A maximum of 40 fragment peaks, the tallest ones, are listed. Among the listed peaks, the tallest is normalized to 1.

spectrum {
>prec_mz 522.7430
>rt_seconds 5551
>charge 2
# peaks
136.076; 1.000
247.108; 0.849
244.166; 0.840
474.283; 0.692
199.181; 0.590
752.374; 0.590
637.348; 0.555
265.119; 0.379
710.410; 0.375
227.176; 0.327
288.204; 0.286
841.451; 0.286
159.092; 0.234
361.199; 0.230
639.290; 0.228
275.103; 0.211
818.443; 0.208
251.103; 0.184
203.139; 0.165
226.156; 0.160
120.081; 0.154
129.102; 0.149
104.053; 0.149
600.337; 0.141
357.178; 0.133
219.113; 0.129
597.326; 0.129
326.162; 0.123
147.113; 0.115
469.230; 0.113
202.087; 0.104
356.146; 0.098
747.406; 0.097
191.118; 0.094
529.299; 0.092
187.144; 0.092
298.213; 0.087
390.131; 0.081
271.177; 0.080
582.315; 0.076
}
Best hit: EYDYWRL
Assignment confidence: secure
Alternatives: n/a
Mods: none
Elemental formula: C50H65N11O14
Theoretical neutral mass: 1043.4712 Da
Mass error: +0.2 ppm
Bonds covered: 4 of 6
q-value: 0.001
Organism: Fusobacterium nucleatum
Precursor neutral mass: 1043.471 Da
Assignments:
y2: 288.204
y3: 474.283
y4: 637.348
y5: 752.374
y2-NH3: 271.177
b2-H2O: 275.103
b3-H2O: 390.131
a2: 265.119
imm(Y): 136.076
imm(W): 159.092
Likely also present: LLAFAGLDPK [z=2] - y1 147.113, b2 227.176, y2 244.166, b3 298.213, y5 529.299, y6 600.337, y7 747.406, y8 818.443

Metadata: The origin of the sample is Fusobacterium nucleatum subsp. nucleatum ATCC 23726. Sample details: strain: ATCC 23726; material: cells; genome: NZ_CP028109.1. Digestion enzyme: trypsin. Fragmentation: HCD; instrument: Orbitrap Fusion.